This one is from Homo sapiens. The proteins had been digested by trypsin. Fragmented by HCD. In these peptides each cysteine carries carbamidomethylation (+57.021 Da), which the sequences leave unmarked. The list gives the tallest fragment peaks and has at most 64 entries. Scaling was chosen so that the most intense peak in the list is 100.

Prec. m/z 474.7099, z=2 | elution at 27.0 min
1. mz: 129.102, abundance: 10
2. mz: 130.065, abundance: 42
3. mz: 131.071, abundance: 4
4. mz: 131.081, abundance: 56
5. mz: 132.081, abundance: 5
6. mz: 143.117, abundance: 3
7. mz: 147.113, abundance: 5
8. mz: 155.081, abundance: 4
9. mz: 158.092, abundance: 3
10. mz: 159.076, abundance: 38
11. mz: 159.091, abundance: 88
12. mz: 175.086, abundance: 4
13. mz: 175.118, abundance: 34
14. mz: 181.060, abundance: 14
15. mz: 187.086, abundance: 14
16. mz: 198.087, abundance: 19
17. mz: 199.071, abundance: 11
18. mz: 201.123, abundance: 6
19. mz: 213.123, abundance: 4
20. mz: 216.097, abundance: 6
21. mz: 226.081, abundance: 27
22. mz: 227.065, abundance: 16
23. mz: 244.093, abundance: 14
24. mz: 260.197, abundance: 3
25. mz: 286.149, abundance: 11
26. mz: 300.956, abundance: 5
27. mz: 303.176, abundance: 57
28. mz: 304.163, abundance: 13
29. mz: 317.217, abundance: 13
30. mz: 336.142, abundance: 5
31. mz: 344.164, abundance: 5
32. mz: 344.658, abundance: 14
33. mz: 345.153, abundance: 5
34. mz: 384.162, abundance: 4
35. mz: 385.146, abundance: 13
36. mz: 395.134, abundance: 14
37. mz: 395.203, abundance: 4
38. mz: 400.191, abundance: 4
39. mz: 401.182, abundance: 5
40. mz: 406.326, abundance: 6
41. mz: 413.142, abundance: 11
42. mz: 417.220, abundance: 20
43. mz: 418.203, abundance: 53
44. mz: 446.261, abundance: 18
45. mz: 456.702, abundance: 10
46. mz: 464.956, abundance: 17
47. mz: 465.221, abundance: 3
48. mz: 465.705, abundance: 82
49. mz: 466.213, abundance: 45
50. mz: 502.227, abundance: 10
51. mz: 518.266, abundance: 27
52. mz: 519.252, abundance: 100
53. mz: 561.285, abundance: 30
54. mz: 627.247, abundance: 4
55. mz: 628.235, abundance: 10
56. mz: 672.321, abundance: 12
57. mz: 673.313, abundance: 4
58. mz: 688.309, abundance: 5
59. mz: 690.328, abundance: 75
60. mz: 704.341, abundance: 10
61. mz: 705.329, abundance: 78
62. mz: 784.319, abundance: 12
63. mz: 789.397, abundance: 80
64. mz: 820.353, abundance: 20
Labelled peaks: 175.118 y1, 303.176 y2, 418.203 y3, 519.252 y4, 705.329 y5, 820.353 y6, 244.093 b2, 158.092 y1-NH3, 286.149 y2-NH3, 400.191 y3-H2O, 401.182 y3-NH3, 502.227 y4-NH3, 688.309 y5-NH3, 344.164 y5-H2O++, 344.658 y5-NH3++, 226.081 b2-H2O, 227.065 b2-NH3, 413.142 b3-NH3, 628.235 b5-H2O, 216.097 a2, 465.705 precursor-H2O++, 159.091 W immonium
Proposed peptide: QDWTN(+0.98)QR
Confidence: low, 55%
Competing matches: QDWTNQ(+0.98)R (low, 45%)
Localization is not certain.
Protein match: ER membrane protein complex subunit 9 (EMC9, Q9Y3B6)
Location: 184-190
Observed mass: 947.405 Da